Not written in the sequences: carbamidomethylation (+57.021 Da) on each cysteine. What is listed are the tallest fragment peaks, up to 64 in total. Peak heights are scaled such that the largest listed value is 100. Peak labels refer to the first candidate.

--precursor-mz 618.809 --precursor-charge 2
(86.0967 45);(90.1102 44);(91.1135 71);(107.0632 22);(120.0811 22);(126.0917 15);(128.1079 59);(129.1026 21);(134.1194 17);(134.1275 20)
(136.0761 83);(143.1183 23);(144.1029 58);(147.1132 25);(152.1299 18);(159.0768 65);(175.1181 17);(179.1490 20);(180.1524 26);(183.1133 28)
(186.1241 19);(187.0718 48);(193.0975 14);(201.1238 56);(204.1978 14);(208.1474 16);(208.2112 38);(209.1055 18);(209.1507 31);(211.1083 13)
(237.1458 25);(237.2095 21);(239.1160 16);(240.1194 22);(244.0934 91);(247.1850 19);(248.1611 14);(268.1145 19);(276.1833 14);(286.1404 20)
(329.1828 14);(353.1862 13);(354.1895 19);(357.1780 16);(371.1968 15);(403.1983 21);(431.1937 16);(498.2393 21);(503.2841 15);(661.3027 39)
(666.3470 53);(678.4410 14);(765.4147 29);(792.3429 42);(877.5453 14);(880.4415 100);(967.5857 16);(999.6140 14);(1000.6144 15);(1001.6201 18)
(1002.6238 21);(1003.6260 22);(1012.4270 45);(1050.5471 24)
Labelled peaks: 147.1132 is y1 | 503.2841 is y4 | 666.3470 is y5 | 765.4147 is y6 | 880.4415 is y7 | 1050.5471 is y9 | 187.0718 is b2 | 244.0934 is b3 | 357.1780 is b4 | 129.1026 is y1-H2O | 159.0768 is a2 | 329.1828 is a4 | 286.1404 is internal GLD | 86.0967 is L/I immonium | 136.0761 is Y immonium
Top candidate: DAGLDVYEQVK
Probability correct: 99%
Modified residues: none; Formula: C54H85N13O20; Theoretical neutral mass: 1235.6034 Da; Matched intensity: 35%; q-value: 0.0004; Residues the ladder does not order: D1-A2, E8-V10

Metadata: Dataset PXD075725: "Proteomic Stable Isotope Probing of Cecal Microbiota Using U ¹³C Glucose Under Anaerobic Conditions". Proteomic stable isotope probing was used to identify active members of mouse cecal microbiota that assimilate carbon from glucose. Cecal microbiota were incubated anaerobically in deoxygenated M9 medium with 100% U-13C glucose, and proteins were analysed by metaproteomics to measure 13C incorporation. Recorded for this sample: organism: mouse cecal microbiota; treatment: 100% U-13C glucose labelling; medium: deoxygenated M9 medium with 0.3 g/L sodium thioglycolate; setting: anaerobic incubation. The proteins had been digested by trypsin. How were the spectra acquired? On Orbitrap Fusion Lumos, using HCD.